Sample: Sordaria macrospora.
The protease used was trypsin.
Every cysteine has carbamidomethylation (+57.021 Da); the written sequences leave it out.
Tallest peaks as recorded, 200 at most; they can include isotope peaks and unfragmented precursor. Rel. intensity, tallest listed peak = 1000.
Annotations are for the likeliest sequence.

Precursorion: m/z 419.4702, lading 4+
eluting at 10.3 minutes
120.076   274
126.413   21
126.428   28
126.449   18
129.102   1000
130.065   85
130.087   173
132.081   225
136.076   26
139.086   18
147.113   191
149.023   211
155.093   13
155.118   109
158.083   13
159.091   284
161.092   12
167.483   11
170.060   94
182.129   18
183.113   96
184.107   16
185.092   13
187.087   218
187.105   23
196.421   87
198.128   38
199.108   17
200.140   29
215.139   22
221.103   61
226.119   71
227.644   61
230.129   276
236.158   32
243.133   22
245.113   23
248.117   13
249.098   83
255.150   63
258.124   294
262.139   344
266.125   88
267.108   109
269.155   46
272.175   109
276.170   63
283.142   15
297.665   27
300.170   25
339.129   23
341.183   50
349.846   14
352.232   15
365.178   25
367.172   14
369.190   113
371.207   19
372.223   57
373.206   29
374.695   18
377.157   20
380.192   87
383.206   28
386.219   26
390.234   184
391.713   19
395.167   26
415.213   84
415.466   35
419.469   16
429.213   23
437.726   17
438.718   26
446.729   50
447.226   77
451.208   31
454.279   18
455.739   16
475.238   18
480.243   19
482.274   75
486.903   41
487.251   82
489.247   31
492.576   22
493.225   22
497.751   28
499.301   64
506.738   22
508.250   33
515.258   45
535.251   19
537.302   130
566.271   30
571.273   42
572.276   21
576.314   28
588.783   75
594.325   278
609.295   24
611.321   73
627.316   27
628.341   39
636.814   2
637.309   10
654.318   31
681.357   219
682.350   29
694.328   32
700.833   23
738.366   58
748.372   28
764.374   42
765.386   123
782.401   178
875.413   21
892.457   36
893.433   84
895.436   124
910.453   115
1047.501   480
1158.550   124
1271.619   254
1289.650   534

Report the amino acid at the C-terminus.
Lysine, written K.

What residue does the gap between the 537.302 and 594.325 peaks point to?
The gap comes to 57.023. The residue that fits is glycine (G), residue mass 57.021.

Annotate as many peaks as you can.
m/z 147.113: y1
m/z 262.139: y2
m/z 390.234: y3
m/z 537.302: y4
m/z 269.155: y4^2+
m/z 594.325: y5
m/z 297.665: y5^2+
m/z 681.357: y6
m/z 341.183: y6^2+
m/z 782.401: y7
m/z 910.453: y8
m/z 455.739: y8^2+
m/z 349.846: y9^3+
m/z 588.783: y10^2+
m/z 1289.650: y11
m/z 738.366: y12^2+
m/z 492.576: y12^3+
m/z 200.140: b2
m/z 386.219: b3
m/z 499.301: b4
m/z 628.341: b5
m/z 383.206: b6^2+
m/z 497.751: b8^2+
m/z 380.192: b10^3+
m/z 429.213: b11^3+
m/z 129.102: y1-18
m/z 130.087: y1-17
m/z 245.113: y2-17
m/z 372.223: y3-18
m/z 373.206: y3-17
m/z 187.105: y3-17^2+
m/z 576.314: y5-18
m/z 765.386: y7-17
m/z 892.457: y8-18
m/z 893.433: y8-17
m/z 446.729: y8-18^2+
m/z 447.226: y8-17^2+
m/z 515.258: y9-18^2+
m/z 1158.550: y10-18
m/z 1271.619: y11-18
m/z 636.814: y11-17^2+
m/z 182.129: b2-18
m/z 183.113: b2-17
m/z 369.190: b3-17
m/z 482.274: b4-17
m/z 611.321: b5-17
m/z 748.372: b6-17
m/z 374.695: b6-17^2+
m/z 438.718: b7-17^2+
m/z 489.247: b8-17^2+
m/z 415.213: precursor-17^4+
m/z 419.469: precursor^4+
m/z 215.139: internal LE-28
m/z 230.129: internal AW-28
m/z 243.133: internal LE
m/z 249.098: internal EH-18
m/z 258.124: internal AW
m/z 266.125: internal HQ
m/z 267.108: internal EH
m/z 272.175: internal WL-28
m/z 276.170: internal FK
m/z 300.170: internal WL
m/z 367.172: internal HQT
m/z 371.207: internal AWL
m/z 377.157: internal EHQ-18
m/z 395.167: internal EHQ
m/z 508.250: internal LEHQ
m/z 566.271: internal WLEH
m/z 159.091: imm. W
m/z 415.466: precursor-17^4+ isotope

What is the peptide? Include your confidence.
1) KAWLEHQTSGFKDK	99%

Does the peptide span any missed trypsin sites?
The number of missed sites is 2: after K1 and K12.

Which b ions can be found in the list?
b2, b3, b4, b5, b6, b8, b10 and b11.